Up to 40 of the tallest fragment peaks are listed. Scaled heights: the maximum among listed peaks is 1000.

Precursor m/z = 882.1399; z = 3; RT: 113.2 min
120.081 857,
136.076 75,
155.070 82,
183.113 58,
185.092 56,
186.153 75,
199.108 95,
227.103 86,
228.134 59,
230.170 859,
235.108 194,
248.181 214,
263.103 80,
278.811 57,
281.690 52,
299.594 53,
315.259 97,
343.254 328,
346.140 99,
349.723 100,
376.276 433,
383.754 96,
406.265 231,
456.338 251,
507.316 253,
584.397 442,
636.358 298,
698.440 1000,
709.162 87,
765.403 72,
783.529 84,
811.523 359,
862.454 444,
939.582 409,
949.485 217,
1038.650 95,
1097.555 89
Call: (+229.16)-ILQNIQVFDFTFSPEEMK(+229.16) - 99%
PTMs: a TMT 6/10/11-plex tag on the N-terminus and a TMT 6/10/11-plex tag on K18; Molecular formula: C117[13C]8H192N24[15N]2O34S; Calculated monoisotopic mass: 2643.4024 Da; Share of listed intensity explained: 84%; Bond coverage: 13 of 17; Protein match: Aldo-keto reductase family 1 member A1 (Akr1a1, Q9JII6); Neutral mass: 2643.398 Da
Assignments: {"immonium F": 120.081, "SP internal": 185.092, "PE-CO internal": 199.108, "PE internal": 227.103, "NI internal": 228.134, "cleaved tag": 230.170, "FS internal": 235.108, "FD internal": 263.103, "a1+": 315.259, "b1+": 343.254, "y1+": 376.276, "b2+": 456.338, "y2+": 507.316, "b3+": 584.397, "y3+": 636.358, "b4+": 698.440, "y4+": 765.403, "a5+": 783.529, "b5+": 811.523, "y5+": 862.454, "b6+": 939.582, "y6+": 949.485, "b7+": 1038.650}

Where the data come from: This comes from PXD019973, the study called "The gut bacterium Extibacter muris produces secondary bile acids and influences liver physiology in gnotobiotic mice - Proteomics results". Sample source (organism): Mus musculus. Sample details: material: liver. Proteolysis was carried out with trypsin. Instrument: Q Exactive HF.